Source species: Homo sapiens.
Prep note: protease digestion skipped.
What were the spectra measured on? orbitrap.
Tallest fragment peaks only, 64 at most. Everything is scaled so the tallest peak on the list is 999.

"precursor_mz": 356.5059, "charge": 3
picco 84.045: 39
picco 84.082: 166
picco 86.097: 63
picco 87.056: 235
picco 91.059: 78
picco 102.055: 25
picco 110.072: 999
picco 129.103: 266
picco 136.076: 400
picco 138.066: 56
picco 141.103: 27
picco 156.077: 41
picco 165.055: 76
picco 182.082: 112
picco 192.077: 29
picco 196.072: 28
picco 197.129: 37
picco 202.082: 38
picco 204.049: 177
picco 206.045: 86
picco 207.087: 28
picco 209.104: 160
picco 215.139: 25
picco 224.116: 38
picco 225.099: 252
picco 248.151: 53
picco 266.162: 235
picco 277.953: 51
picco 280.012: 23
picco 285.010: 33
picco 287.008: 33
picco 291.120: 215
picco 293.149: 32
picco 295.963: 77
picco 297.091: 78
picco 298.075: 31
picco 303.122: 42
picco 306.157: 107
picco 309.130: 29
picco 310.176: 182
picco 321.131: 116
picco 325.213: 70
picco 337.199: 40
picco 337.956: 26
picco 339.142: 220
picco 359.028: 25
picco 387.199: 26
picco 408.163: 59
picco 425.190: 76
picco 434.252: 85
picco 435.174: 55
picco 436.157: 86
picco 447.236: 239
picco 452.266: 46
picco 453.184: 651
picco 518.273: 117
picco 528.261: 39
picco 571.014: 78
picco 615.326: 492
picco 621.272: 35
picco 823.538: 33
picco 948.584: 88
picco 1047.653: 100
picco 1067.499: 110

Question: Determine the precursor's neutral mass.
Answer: 1066.496 Da [(m/z − 1.00728) × 3].

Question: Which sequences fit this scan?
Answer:
1) HSNNPAHKY [very high]

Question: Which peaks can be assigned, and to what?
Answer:
y1	182.082
y2	310.176
y3	447.236
y4	518.273
y5	615.326
b2	225.099
b3	339.142
b4	453.184
b6	621.272
y2-NH3	293.149
b2-H2O	207.087
b3-H2O	321.131
b4-H2O	435.174
b4-NH3	436.157
a4	425.190
precursor	1067.499
internal SN	202.082
internal AH	209.104
internal HK	266.162
internal PAH	306.157
internal AHK	337.199
internal PAHK	434.252
imm(K-NH3)	84.082
imm(N)	87.056
imm(H)	110.072
imm(Y)	136.076